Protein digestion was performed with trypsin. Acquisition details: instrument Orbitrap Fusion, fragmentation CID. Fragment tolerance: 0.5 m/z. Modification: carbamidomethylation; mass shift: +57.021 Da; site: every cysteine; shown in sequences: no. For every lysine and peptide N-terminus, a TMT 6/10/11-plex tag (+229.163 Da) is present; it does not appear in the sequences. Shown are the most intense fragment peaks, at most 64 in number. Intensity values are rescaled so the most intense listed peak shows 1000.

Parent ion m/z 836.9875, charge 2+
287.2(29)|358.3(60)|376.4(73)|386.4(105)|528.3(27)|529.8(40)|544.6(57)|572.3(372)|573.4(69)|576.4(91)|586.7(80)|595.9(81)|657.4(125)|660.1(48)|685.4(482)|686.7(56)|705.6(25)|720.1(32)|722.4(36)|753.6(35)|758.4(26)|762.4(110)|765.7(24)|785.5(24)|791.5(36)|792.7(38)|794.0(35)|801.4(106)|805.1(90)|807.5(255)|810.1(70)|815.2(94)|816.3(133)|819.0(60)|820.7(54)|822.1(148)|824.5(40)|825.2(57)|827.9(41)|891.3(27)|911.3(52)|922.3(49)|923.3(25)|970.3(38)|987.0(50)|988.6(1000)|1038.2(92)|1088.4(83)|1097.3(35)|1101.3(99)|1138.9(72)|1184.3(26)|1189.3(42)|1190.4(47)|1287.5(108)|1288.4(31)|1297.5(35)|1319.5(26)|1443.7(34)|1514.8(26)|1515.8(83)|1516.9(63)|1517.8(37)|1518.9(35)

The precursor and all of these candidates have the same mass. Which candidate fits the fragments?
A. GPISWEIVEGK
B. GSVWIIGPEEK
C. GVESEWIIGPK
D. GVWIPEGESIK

Answer: D
Compare the matched b and y ions: 3 for A, 3 for B, 5 for C and 16 for D.

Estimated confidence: 0.99
Ions assigned:
ion	m/z
y1	376.4
y3	576.4
y5	762.4
y7	988.6
y8	1101.3
y9	1287.5
b1	287.2
b2	386.4
b3	572.3
b4	685.4
a4	657.4
b3 isotope	573.4
y9 isotope	1288.4